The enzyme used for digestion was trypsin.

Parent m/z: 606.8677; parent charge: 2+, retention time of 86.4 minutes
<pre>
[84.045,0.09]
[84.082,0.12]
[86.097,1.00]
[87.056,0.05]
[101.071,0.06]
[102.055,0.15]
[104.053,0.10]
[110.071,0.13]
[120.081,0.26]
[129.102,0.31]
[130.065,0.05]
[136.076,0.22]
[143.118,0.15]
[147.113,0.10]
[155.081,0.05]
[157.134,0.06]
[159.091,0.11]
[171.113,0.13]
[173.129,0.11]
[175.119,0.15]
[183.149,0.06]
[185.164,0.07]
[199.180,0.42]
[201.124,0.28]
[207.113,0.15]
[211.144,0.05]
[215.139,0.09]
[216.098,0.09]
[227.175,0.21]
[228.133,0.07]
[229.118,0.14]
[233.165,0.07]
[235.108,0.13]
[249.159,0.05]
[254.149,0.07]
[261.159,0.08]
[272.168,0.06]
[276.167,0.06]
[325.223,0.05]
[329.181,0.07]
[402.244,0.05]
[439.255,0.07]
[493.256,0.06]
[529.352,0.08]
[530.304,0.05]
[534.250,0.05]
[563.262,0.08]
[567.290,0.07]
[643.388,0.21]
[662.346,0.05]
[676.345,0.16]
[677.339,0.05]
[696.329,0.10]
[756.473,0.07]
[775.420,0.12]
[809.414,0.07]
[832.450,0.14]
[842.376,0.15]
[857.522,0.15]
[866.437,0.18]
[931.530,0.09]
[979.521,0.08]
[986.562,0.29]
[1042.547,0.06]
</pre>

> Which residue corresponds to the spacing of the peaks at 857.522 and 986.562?
gap=129.040; residue=glutamate (E); residue mass=129.043

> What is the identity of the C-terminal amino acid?
Arginine (R)

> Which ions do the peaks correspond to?
175.119 is y1 | 402.244 is y3 | 530.304 is y4 | 643.388 is y5 | 756.473 is y6 | 857.522 is y7 | 986.562 is y8 | 227.175 is b2 | 439.255 is b4-H2O | 199.180 is a2 | 84.045 is immonium E-H2O | 86.097 is immonium L/I | 87.056 is immonium N | 101.071 is immonium Q | 102.055 is immonium E

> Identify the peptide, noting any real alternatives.
  IIETIIQINR, probability 99%

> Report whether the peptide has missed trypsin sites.
Missed cleavages: none.

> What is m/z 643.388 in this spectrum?
m/z 643.388, ion y5, the last 5 residues (IQINR), charge 1+.

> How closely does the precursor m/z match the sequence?
From the calculated m/z, 606.8692, an error of -2.4 ppm follows.